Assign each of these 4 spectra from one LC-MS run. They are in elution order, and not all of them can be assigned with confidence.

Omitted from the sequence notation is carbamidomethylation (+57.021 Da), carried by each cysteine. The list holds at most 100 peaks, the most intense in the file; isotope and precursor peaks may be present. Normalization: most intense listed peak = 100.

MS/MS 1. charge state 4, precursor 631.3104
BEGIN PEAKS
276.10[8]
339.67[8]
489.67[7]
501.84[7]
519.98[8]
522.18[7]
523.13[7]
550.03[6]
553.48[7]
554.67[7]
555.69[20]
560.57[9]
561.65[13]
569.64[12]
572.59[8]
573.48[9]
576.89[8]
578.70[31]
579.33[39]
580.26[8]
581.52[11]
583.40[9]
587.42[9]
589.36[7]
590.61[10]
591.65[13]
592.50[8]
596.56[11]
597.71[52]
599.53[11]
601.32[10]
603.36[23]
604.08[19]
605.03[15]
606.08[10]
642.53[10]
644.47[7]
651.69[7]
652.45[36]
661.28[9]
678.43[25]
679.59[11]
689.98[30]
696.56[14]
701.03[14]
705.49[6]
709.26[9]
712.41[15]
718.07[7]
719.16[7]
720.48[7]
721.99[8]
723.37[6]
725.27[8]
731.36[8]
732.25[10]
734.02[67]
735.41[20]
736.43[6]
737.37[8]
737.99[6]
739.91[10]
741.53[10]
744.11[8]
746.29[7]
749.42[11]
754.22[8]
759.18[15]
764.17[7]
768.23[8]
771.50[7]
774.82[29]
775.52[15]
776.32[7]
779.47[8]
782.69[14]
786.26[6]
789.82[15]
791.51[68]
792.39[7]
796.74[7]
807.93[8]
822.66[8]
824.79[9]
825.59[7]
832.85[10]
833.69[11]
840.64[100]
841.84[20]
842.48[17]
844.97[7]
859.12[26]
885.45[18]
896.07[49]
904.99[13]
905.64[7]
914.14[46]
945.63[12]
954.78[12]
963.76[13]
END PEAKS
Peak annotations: 573.48 y5, 644.47 y6, 652.45 y12 2+, 734.02 y13 2+, 791.51 y14 2+, 914.14 y17 2+, 963.76 y18 2+, 597.71 b5, 696.56 b6, 840.64 b8, 741.53 y7-H2O, 822.66 b8-H2O
First choice: EKEPIVGSTDYGKDEDS(fo)AEALLK (confidence 80%)
Precursor neutral mass: 2521.212 Da

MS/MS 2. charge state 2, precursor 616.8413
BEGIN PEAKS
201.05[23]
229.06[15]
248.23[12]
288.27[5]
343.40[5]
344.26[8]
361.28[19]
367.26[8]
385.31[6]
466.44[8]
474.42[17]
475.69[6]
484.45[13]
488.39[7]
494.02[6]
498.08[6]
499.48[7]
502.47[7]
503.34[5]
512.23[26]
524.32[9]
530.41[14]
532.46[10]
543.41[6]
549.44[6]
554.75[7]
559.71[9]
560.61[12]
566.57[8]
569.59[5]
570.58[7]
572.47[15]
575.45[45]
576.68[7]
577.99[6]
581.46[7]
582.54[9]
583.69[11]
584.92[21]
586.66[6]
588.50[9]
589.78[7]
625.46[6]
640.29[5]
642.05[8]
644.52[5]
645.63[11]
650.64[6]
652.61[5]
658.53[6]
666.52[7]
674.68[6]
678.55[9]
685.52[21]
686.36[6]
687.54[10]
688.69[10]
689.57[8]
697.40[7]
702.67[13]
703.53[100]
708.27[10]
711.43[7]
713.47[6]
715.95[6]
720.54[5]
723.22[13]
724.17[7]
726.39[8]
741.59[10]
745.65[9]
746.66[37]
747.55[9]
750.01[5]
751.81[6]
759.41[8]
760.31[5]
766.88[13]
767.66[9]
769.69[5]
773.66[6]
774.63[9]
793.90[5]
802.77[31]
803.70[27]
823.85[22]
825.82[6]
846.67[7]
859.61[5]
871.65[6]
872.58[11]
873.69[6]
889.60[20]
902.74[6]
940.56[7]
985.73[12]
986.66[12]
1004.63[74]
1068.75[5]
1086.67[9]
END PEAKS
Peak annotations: 248.23 y2, 361.28 y3, 474.42 y4, 575.45 y5, 288.27 y5 2+, 703.53 y6, 802.77 y7, 889.60 y8, 1004.63 y9, 229.06 b2, 530.41 b5, 759.41 b7, 985.73 b9, 1086.67 b10, 685.52 y6-H2O, 871.65 y8-H2O, 512.23 b5-H2O, 640.29 b6-H2O, 872.58 b8 or y8-NH3, 686.36 y6-H2O 13C
First choice: DLS(fo)SVQTLLTK (confidence 85%)
PTMs: formylation on S3 | Calculated monoisotopic mass: 1231.6660 Da | Precursor neutral mass: 1231.668 Da

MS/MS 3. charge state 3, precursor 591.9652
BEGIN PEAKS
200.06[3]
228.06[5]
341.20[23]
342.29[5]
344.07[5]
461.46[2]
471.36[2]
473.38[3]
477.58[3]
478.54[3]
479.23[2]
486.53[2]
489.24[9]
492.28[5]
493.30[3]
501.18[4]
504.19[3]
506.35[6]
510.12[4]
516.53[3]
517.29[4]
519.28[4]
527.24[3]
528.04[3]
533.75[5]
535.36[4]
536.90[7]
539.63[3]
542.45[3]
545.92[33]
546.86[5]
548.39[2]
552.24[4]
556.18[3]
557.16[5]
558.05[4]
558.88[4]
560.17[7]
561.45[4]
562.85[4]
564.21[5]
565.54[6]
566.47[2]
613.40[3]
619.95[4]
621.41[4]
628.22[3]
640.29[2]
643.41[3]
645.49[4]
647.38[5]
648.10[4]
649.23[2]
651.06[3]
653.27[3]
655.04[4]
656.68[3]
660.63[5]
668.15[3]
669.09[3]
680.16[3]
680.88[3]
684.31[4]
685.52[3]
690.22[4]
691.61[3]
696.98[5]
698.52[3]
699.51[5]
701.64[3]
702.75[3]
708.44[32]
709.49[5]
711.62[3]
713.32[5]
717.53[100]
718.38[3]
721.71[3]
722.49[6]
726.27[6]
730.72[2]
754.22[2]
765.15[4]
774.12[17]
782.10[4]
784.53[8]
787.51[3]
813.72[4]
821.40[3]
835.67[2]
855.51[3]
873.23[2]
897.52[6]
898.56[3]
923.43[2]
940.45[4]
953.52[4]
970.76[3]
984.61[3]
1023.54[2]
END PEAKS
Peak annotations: 506.35 y4, 621.41 y5, 708.44 y6, 545.92 y10 2+, 717.53 y13 2+, 774.12 y14 2+, 341.20 b3, 684.31 b6, 953.52 b9, 489.24 y4-NH3, 709.49 y6 13C
First choice: NLIPMDPN(deam)GLSDPYVK (confidence 95%)
PTMs: deamidation on N8 | Calculated monoisotopic mass: 1772.8655 Da | Precursor neutral mass: 1772.874 Da

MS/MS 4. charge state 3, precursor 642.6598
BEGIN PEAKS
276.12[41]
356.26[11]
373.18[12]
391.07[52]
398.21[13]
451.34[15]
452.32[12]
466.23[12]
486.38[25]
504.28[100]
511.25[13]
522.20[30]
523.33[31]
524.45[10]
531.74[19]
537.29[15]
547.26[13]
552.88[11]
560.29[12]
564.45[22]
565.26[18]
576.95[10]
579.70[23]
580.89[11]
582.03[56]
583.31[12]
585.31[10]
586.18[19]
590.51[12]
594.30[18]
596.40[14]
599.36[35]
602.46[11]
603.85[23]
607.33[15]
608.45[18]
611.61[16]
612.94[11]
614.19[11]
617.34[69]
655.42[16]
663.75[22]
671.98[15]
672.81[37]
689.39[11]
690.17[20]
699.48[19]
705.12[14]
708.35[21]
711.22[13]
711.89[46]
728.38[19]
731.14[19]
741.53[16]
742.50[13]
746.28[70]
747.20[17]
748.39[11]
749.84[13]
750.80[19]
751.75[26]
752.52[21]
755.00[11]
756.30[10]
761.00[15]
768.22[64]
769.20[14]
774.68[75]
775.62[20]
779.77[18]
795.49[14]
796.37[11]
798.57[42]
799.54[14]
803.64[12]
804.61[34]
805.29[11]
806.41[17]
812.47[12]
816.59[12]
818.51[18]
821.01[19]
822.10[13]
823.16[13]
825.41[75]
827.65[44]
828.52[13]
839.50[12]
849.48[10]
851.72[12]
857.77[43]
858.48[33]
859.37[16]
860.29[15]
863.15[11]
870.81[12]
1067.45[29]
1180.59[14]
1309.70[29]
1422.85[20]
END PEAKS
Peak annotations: 276.12 y2, 391.07 y3, 504.28 y4, 617.34 y5, 746.28 y6, 579.70 y10 2+, 672.81 y11 2+, 708.35 y12 2+, 821.01 y14 2+, 511.25 b5, 1067.45 b10, 1180.59 b11, 1309.70 b12, 655.42 b12 2+, 711.89 b13 2+, 373.18 y3-H2O, 728.38 y6-H2O, 582.03 b6 or b11-H2O 2+, 768.22 b7 or b14 2+, 747.20 y6 13C
First choice: DGLNE(-h2o)AWADLLELIDTR (confidence 60%); D(-h2o)GLNEAWADLLELIDTR (confidence 25%)
The peaks do not settle the modification site.
Precursor neutral mass: 1924.958 Da

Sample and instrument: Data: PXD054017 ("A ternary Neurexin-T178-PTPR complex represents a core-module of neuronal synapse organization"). Species in the dataset: Mus musculus and Rattus norvegicus. Sample conditions: material: brain membrane fraction; treatment: control IgG affinity purification; method: Orbitrap Elite, CID top10. The proteins underwent trypsin digestion. Fragmentation technique: CID. Fragment tolerance: 0.5 m/z.